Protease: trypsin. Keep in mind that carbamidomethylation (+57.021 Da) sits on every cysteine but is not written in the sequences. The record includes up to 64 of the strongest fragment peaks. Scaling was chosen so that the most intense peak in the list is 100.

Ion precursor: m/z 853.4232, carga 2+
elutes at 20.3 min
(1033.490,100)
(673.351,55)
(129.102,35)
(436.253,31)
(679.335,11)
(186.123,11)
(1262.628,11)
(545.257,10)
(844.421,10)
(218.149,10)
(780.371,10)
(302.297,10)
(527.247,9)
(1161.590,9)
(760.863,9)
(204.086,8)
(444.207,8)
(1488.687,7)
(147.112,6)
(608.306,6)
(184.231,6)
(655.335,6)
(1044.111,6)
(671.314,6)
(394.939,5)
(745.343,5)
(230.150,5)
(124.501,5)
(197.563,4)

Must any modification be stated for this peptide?
No, none.

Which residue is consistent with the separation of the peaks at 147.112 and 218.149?
It works out to 71.037, which fits alanine (A) (residue mass 71.037).

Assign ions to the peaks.
y10 (1033.490); b6 (673.351); y1-H2O (129.102); y4 (436.253); y7 (679.335); b2 (186.123); y12 (1262.628); b5 (545.257); prec-H2O++ (844.421); y2 (218.149); b15++ (780.371); b5-H2O (527.247); y11 (1161.590); y14++ (760.863); b4 (444.207); b14 (1488.687); y1 (147.112); y6 (608.306); b6-H2O (655.335); b13++ (671.314); int(TK) (230.150)

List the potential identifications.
{"GKEETKPQEAGDAFAK": 0.99}

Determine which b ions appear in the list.
b2, b4, b5, b6, b13, b14 and b15.